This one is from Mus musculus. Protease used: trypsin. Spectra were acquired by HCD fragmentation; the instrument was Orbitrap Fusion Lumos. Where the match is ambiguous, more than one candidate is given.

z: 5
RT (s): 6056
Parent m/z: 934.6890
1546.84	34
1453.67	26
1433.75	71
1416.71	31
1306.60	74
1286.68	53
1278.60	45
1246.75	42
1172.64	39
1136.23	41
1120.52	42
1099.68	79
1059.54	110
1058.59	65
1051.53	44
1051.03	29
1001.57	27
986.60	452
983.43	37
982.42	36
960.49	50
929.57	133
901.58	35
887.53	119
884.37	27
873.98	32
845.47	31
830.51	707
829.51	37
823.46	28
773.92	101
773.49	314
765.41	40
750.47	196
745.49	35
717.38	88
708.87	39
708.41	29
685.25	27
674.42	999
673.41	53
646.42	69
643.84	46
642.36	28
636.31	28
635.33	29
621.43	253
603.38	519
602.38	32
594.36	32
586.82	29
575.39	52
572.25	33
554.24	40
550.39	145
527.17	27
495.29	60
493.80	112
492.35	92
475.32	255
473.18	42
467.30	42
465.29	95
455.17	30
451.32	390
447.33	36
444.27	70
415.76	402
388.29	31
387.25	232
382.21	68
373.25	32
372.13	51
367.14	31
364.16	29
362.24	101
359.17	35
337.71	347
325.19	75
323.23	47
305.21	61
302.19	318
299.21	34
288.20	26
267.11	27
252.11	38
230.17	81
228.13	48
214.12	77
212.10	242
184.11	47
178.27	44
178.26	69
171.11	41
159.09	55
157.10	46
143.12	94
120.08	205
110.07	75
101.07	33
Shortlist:
1. [+304.2071]-GLQAVGVGIFPNLGLVNHDC[+57.0215]WPNC[+57.0215]TVIFNNGNHEAVK[+304.2071] (99%)
Modifications: a TMTpro tag on the N-terminus, carbamidomethylation on C20, carbamidomethylation on C24 and a TMTpro tag on K37
Calculated mass: 4668.3979 Da
Intensity explained: 73%
Bonds covered: 24 of 36
Protein: Histone-lysine N-methyltransferase Smyd1 (Smyd1, P97443)
Protein positions: 189-225
Species: Mus musculus
Order not shown by the fragments: P11-W21, P22-C24
Interpreted peaks: 101.07 (imm(Q)), 110.07 (imm(H)), 120.08 (imm(F)), 143.12 (int. AV-CO), 157.10 (int. VG), 159.09 (imm(W)), 171.11 (int. AV), 184.11 (int. PN-CO), 212.10 (int. PN), 214.12 (int. VN), 228.13 (int. NL), 252.11 (int. NH), 267.11 (int. HE), 305.21 (whole tag), 325.19 (int. PNL), 359.17 (int. FPN), 362.24 (b1), 367.14 (int. NHD), 372.13 (int. PNC[+57.0215]), 382.21 (int. PNLG), 444.27 (y5 2+), 447.33 (a2), 451.32 (y1), 473.18 (int. PNC[+57.0215]T), 475.32 (b2), 495.29 (int. PNLGL), 527.17 (int. NHDC[+57.0215]), 550.39 (y2), 572.25 (int. PNC[+57.0215]TV), 575.39 (a3), 586.82 (y8 2+), 594.36 (int. PNLGLV), 603.38 (b3), 621.43 (y3), 635.33 (y9-NH3 2+), 643.84 (y9 2+), 646.42 (a4), 674.42 (b4), 708.87 (y10-NH3 2+), 717.38 (y10 2+), 745.49 (a5), 750.47 (y4), 765.41 (y11-NH3 2+), 773.49 (b5), 773.92 (y11 2+), 823.46 (y12 2+), 830.51 (b6), 873.98 (y13 2+), 887.53 (y5), 901.58 (a7), 929.57 (b7), 986.60 (b8), 1001.57 (y6), 1051.03 (y16-NH3 2+), 1051.53 (y16-NH3 2+ M+1), 1058.59 (y7), 1059.54 (y16 2+), 1099.68 (b9), 1172.64 (y8), 1246.75 (b10), 1286.68 (y9), 1416.71 (y10-NH3), 1433.75 (y10), 1546.84 (y11)